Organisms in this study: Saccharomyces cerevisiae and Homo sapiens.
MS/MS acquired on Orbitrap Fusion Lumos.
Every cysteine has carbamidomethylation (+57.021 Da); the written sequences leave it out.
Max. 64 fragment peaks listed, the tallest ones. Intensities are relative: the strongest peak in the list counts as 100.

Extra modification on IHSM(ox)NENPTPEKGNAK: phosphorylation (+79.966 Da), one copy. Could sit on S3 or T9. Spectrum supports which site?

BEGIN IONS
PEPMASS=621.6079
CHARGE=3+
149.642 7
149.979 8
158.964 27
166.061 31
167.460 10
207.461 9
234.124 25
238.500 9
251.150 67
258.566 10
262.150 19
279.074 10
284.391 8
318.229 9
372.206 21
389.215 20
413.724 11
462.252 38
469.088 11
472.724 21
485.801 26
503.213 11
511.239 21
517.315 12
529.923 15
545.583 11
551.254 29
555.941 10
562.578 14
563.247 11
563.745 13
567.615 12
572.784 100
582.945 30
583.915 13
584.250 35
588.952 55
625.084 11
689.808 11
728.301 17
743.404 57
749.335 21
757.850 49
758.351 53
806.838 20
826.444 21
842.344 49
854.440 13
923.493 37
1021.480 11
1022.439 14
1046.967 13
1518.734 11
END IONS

The modification resides on T9; written in full, IHSM(ox)NENPT(ph)PEKGNAK. y(9)²⁺ at 511.239, b(6) at 728.301 and b(7) at 842.344 can be matched with the modification on T9, but not with it on S3.

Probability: 99%
Ions assigned:
ion	m/z
b(2)	251.150
y(7)	743.404
parent-H3PO4³⁺	588.952
y(14)-H3PO4²⁺ 13C	758.351
b(7)	842.344
y(14)-H3PO4²⁺	757.850
y(9)-H3PO4²⁺	462.252
y(9)-H3PO4	923.493
y(7)²⁺	372.206
y(9)²⁺	511.239
y(8)-H3PO4	826.444
y(14)²⁺	806.838
y(4)	389.215
b(6)	728.301
b(9)-H3PO4	1022.439
y(15)³⁺	583.915
y(5)	517.315
y(9)	1021.480
y(8)-H3PO4²⁺	413.724
y(12)²⁺	689.808
internal PT(ph)	279.074